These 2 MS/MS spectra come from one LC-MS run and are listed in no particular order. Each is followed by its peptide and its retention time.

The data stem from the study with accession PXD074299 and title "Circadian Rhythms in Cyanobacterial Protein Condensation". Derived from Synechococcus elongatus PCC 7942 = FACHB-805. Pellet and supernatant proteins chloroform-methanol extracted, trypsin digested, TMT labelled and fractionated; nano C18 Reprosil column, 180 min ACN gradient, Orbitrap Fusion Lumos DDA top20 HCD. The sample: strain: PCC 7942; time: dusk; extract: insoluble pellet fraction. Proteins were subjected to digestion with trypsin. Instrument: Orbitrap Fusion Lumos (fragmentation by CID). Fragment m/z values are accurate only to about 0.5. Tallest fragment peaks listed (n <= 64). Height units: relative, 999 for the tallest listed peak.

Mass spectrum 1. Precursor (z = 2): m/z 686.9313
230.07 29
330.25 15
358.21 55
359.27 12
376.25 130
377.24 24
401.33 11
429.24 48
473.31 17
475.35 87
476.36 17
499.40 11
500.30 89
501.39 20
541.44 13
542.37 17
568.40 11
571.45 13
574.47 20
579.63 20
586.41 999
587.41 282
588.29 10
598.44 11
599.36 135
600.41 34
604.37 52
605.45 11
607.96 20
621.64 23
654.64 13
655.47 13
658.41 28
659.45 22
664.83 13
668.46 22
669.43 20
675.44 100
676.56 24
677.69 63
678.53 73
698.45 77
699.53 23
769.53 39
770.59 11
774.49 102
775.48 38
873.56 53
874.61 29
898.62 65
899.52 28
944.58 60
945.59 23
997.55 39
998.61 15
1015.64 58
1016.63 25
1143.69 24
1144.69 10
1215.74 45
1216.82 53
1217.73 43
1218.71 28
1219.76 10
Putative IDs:
#1 (tmt)-QAAVVAEVK(tmt) (prob. 99%)
Assignments:
230.07 29 none
330.25 15 none
358.21 55 none
359.27 12 none
376.25 130 y1
377.24 24 y1 M+1
401.33 11 none
429.24 48 b2
473.31 17 none
475.35 87 y2
476.36 17 y2 M+1
499.40 11 none
500.30 89 b3
501.39 20 b3 M+1
541.44 13 none
542.37 17 none
568.40 11 none
571.45 13 none
574.47 20 none
579.63 20 none
586.41 999 y3-H2O
587.41 282 y3-H2O M+1
588.29 10 none
598.44 11 none
599.36 135 b4
600.41 34 b4 M+1
604.37 52 y3
605.45 11 y3 M+1
607.96 20 none
621.64 23 none
654.64 13 none
655.47 13 none
658.41 28 y4-NH3
659.45 22 none
664.83 13 none
668.46 22 none
669.43 20 none
675.44 100 y4
676.56 24 y4 M+1
677.69 63 none
678.53 73 none
698.45 77 b5
699.53 23 b5 M+1
769.53 39 b6
770.59 11 b6 M+1
774.49 102 y5
775.48 38 y5 M+1
873.56 53 y6
874.61 29 y6 M+1
898.62 65 b7
899.52 28 b7 M+1
944.58 60 y7
945.59 23 y7 M+1
997.55 39 b8
998.61 15 none
1015.64 58 y8
1016.63 25 y8 M+1
1143.69 24 none
1144.69 10 none
1215.74 45 none
1216.82 53 none
1217.73 43 none
1218.71 28 none
1219.76 10 none
Eluted at 62.6 min

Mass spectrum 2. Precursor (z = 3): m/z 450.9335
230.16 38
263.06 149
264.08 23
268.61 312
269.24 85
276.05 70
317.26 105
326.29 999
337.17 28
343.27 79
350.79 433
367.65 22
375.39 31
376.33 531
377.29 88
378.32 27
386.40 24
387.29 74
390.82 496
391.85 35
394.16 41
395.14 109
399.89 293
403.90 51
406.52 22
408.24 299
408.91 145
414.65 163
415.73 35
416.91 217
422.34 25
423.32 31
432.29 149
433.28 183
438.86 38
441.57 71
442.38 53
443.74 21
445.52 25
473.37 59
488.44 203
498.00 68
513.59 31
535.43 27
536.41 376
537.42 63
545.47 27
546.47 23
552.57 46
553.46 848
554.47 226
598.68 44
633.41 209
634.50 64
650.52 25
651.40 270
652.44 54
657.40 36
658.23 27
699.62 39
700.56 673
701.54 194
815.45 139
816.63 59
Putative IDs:
#1 (tmt)-LPLFDC(cam)K(tmt) (prob. 99%)
Assignments:
230.16 38 none
263.06 149 none
264.08 23 none
268.61 312 none
269.24 85 none
276.05 70 none
317.26 105 none
326.29 999 y3^2
337.17 28 none
343.27 79 b1
350.79 433 b4^2
367.65 22 none
375.39 31 none
376.33 531 y1
377.29 88 y1 M+1
378.32 27 none
386.40 24 none
387.29 74 none
390.82 496 none
391.85 35 none
394.16 41 none
395.14 109 none
399.89 293 y4^2
403.90 51 none
406.52 22 none
408.24 299 b5^2
408.91 145 none
414.65 163 none
415.73 35 none
416.91 217 none
422.34 25 b2-H2O
423.32 31 none
432.29 149 none
433.28 183 none
438.86 38 none
441.57 71 none
442.38 53 none
443.74 21 none
445.52 25 none
473.37 59 none
488.44 203 b6^2
498.00 68 none
513.59 31 none
535.43 27 b3-H2O
536.41 376 y2
537.42 63 y2 M+1
545.47 27 none
546.47 23 none
552.57 46 none
553.46 848 b3
554.47 226 b3 M+1
598.68 44 none
633.41 209 y3-H2O
634.50 64 y3-H2O M+1
650.52 25 none
651.40 270 y3
652.44 54 y3 M+1
657.40 36 none
658.23 27 none
699.62 39 none
700.56 673 b4
701.54 194 b4 M+1
815.45 139 b5
816.63 59 b5 M+1
Eluted at 82.1 min